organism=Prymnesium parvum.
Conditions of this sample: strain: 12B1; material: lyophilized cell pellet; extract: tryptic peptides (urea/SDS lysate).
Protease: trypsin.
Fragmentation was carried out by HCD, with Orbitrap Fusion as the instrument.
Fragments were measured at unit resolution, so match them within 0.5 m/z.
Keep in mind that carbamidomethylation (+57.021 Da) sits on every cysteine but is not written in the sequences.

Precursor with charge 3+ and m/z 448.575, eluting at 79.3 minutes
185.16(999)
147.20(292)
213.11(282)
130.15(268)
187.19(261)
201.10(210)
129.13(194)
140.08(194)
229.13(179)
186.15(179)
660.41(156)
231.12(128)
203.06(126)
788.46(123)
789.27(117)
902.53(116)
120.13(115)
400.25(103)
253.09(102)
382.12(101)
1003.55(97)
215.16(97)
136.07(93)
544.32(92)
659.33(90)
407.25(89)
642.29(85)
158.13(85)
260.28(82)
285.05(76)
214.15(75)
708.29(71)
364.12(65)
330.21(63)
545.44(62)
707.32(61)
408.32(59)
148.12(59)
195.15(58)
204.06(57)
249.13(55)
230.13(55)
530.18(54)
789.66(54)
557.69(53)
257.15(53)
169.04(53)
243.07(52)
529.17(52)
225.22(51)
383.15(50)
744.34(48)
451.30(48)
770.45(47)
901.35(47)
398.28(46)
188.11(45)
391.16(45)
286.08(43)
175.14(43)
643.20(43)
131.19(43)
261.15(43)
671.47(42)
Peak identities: {"y1 +K": 147.20, "y2 +L": 260.28, "y3 +F": 407.25, "y4 +H": 544.32, "y5 +D": 659.33, "y5^2+": 330.21, "y6 +E": 788.46, "y7^2+ +L": 451.30, "b2 +LV": 213.11, "y1-H2O": 129.13, "y5-NH3": 642.29, "b2-H2O": 195.15, "a2": 185.16, "F immonium": 120.13, "y5-NH3 isotope": 643.20}
Proposed sequence: LVETLEDHFLK (99%)
PTMs: none | Elemental formula: C62H98N14O19 | Bond coverage: 8 of 10 | From protein: Calmodulin (AB1Y20_003892, A0AB34J7Z0) | Species: Prymnesium parvum | Measured neutral mass: 1342.703 Da | Stretches of unproven order: L1-V2, E3-T4